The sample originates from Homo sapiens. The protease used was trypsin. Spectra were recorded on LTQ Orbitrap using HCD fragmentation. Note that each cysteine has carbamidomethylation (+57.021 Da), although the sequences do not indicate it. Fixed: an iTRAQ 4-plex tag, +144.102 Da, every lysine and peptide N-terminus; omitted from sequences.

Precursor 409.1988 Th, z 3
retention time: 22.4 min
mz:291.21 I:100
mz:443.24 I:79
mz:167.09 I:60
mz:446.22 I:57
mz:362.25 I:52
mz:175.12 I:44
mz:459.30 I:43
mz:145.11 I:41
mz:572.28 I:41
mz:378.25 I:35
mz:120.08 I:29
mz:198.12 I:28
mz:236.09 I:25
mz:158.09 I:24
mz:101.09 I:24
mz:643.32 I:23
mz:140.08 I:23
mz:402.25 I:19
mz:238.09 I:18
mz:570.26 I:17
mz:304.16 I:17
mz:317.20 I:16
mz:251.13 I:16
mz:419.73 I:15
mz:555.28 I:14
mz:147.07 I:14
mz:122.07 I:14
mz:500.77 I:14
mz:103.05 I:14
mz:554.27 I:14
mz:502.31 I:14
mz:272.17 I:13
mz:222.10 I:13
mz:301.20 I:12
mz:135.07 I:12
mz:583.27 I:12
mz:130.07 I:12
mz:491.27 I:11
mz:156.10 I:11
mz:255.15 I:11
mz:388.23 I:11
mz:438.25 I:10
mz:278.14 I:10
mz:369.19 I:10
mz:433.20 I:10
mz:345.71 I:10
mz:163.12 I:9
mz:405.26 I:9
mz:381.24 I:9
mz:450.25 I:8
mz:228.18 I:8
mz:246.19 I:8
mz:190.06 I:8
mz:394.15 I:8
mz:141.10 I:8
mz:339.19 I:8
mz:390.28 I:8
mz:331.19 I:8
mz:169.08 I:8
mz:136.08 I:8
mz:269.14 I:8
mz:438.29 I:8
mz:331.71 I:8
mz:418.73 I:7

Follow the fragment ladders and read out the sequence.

In neutral form, the 3+ precursor at m/z 409.1988 has a mass of 1224.575 Da.

y ladder as read from the C-terminus, with water plus a proton (19.018) as the base:
y1 175.12: +156.10 = R
y2 272.17: +97.05 = P
y4 443.24: +171.07 = perhaps G + N (order unknown)
y5 572.28: +129.04 = E
y6 643.32: +71.04 = A
Beyond the last y ion, up to the whole peptide (MH+): 582.26 = residues left unassigned

b series, read from the N-terminus, beginning at a proton (1.007):
b1 331.19: +330.18 = W with the terminal +144.10
b2 446.22: +115.03 = D
b3 583.27: +137.05 = H

These singly charged ions give only part of the sequence: WDHAE[gap 171.07]PR.

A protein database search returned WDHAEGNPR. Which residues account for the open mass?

The gap of 171.07 is GN, calculated 171.064.
The peptide's calculated mass is 1224.576 Da.

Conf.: 99%
Identified fragments: 443.24 y4; 446.22 b2; 175.12 y1; 145.11 tag ion; 572.28 y5; 158.09 y1-NH3; 643.32 y6; 555.28 a3; 554.27 y5-H2O; 272.17 y2; 583.27 b3; 255.15 y2-NH3; 369.19 y3-NH3; 331.19 b1